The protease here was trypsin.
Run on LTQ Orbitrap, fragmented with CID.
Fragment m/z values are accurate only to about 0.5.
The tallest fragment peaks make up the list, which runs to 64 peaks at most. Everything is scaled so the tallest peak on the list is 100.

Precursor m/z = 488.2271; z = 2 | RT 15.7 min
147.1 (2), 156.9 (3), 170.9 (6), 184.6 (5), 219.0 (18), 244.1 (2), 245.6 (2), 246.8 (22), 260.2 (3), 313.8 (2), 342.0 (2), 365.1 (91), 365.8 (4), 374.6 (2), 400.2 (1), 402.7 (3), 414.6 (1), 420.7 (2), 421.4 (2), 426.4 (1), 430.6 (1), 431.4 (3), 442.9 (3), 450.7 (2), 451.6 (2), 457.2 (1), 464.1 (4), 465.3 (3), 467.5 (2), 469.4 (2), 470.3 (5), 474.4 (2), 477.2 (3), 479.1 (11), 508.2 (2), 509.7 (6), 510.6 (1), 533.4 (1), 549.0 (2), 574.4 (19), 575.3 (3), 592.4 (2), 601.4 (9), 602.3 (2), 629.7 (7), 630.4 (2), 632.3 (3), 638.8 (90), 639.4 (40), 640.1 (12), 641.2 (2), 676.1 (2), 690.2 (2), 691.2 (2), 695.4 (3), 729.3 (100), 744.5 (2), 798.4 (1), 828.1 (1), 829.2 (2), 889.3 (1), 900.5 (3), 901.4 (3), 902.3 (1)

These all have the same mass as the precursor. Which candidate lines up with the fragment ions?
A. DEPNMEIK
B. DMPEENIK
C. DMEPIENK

B
How many b and y ions match? 6 for A, 10 for B and 6 for C.

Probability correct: 98%
Fragment matches: y2 (260.2); y5 (632.3); y6 (729.3); y6++ (365.1); b2 (246.8); a2 (219.0); p-H2O++ (479.1)